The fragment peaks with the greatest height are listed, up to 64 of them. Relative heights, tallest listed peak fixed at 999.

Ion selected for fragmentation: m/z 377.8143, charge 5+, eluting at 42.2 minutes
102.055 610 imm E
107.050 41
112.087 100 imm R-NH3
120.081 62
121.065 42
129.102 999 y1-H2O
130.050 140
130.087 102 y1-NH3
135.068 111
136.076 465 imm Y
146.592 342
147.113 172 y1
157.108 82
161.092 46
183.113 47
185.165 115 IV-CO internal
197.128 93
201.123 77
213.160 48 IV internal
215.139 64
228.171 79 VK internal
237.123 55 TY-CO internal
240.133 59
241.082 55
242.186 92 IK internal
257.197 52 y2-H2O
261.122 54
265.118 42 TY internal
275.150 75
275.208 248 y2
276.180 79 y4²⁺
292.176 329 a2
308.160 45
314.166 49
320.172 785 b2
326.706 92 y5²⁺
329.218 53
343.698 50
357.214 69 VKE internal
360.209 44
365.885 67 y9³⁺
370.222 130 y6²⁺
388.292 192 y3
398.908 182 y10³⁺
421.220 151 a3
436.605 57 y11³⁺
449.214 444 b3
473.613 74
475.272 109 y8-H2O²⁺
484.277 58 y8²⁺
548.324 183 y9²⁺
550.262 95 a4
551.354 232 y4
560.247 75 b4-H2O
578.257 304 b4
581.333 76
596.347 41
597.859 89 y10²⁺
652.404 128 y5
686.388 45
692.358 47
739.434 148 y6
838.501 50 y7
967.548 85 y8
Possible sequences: {"RYEEIVKEVSTYIKK": "99%"}
Molecular formula: C86H141N21O26 | Theoretical neutral mass: 1884.0357 Da | Precursor neutral mass: 1884.035 Da

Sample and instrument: Organism of origin: Homo sapiens. The sample: strain: HEK293T; medium: DMEM with 10% fetal calf serum and 2 mM glutamine; method: Q Exactive, HCD, label-free. The protease here was trypsin. The method of fragmentation was HCD.